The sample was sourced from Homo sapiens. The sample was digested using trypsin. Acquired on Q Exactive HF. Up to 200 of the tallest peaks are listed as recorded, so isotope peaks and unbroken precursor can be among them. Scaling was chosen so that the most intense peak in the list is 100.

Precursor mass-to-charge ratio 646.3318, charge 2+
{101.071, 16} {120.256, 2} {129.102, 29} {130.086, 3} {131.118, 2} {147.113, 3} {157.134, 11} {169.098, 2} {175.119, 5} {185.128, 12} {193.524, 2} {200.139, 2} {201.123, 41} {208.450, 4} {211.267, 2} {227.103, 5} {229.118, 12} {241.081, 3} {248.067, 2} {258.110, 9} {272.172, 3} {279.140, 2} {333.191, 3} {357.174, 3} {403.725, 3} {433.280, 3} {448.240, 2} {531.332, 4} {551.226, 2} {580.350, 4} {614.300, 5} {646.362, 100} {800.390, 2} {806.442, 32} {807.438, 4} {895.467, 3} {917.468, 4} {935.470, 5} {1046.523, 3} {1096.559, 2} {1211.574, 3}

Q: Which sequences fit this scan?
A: DLQEPEFSAKK (0.99)

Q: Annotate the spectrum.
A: 147.113 y1; 433.280 y4; 580.350 y5; 806.442 y7; 403.725 y7++; 935.470 y8; 229.118 b2; 357.174 b3; 129.102 y1-H2O; 130.086 y1-NH3; 917.468 y8-H2O; 1046.523 y9-NH3; 201.123 a2; 200.139 int. AK; 227.103 int. EP; 258.110 int. QE; 101.071 immonium Q; 807.438 y7 iso1

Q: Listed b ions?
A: b2 and b3.